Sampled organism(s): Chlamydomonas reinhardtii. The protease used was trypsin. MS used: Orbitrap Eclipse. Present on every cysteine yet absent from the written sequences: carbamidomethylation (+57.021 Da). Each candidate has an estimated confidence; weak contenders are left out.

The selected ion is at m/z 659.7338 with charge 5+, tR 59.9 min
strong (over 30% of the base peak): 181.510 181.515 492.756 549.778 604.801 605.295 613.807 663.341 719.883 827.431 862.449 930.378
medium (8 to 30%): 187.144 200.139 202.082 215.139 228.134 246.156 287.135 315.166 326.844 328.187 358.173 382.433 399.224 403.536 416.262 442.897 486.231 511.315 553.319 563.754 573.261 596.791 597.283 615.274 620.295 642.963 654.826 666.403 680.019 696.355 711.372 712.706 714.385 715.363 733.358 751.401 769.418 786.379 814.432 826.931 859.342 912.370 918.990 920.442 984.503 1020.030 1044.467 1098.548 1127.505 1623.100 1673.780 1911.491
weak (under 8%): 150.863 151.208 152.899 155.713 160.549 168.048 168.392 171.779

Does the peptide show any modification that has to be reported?
No.

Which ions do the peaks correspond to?
m/z 246.156: y(2)
m/z 416.262: y(4)
m/z 553.319: y(5)
m/z 666.403: y(6)
m/z 984.503: y(9)
m/z 492.756: y(9)++
m/z 1098.548: y(10)
m/z 549.778: y(10)++
m/z 613.807: y(11)++
m/z 663.341: y(12)++
m/z 719.883: y(13)++
m/z 769.418: y(14)++
m/z 826.931: y(15)++
m/z 862.449: y(16)++
m/z 918.990: y(17)++
m/z 680.019: y(19)+++
m/z 751.401: y(21)+++
m/z 287.135: b(3)
m/z 358.173: b(4)
m/z 486.231: b(5)
m/z 615.274: b(6)
m/z 859.342: b(8)
m/z 930.378: b(9)
m/z 604.801: y(11)-H2O++
m/z 605.295: y(11)-NH3++
m/z 654.826: y(12)-NH3++
m/z 711.372: y(13)-NH3++
m/z 912.370: b(9)-H2O
m/z 187.144: int(LT-CO)
m/z 200.139: int(NL-CO)
m/z 202.082: int(SN)
m/z 215.139: int(LT)
m/z 228.134: int(NL)
m/z 315.166: int(LSN)
m/z 328.187: int(DVL)
m/z 399.224: int(LADV)
m/z 827.431: y(15)++ iso1

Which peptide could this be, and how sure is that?
- SAQAQEEDALTLSNLADVLVQNGTCLHAVAR (99%)

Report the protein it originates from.
Uncharacterized protein (CHLRE_07g330550v5, A0A2K3DJX3), residues 283 to 313.

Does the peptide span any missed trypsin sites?
No site was missed.

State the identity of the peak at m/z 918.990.
m/z: 918.990 | Ion: y(17)++ | Description: the last 17 residues (LADVLVQNGTCLHAVAR), charge 2+

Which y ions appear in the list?
y2, y4, y5, y6, y9, y10, y11, y12, y13, y14, y15, y16, y17, y19 and y21.